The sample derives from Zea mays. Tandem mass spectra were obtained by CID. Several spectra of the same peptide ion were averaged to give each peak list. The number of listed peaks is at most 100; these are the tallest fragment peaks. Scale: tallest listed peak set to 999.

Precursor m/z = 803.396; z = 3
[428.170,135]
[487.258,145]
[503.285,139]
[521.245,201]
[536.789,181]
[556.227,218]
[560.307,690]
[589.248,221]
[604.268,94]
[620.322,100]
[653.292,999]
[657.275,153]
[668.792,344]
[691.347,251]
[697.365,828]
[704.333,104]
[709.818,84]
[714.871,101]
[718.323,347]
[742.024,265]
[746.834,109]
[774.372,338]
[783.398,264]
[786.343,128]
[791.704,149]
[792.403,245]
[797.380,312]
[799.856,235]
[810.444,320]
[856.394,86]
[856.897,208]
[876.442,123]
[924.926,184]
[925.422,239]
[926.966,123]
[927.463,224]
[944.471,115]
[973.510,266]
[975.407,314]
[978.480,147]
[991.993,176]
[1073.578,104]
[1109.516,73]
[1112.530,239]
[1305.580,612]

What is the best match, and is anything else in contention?
SPGGEQTWHNLEVYLHGVAGTR
Conf.: 99%

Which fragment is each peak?
y(5) (503.285), y(6) (560.307), y(7) (697.365), y(8) (810.444), y(9) (973.510), y(9) 2+ (487.258), y(10) 2+ (536.789), y(13) 2+ (714.871), y(14) 2+ (783.398), y(15) 2+ (876.442), y(16) 2+ (926.966), y(20) 2+ (1112.530), y(20) 3+ (742.024), y(21) 3+ (774.372), b(5) (428.170), b(6) (556.227), b(7) (657.275), b(11) 2+ (604.268), b(12) 2+ (668.792), b(13) 2+ (718.323), b(14) 2+ (799.856), b(15) 2+ (856.394), b(16) 2+ (924.926), b(13)-NH3 2+ (709.818), p-H2O 3+ (797.380), b(16) 2+ 13C (925.422), y(16) 2+ 13C (927.463)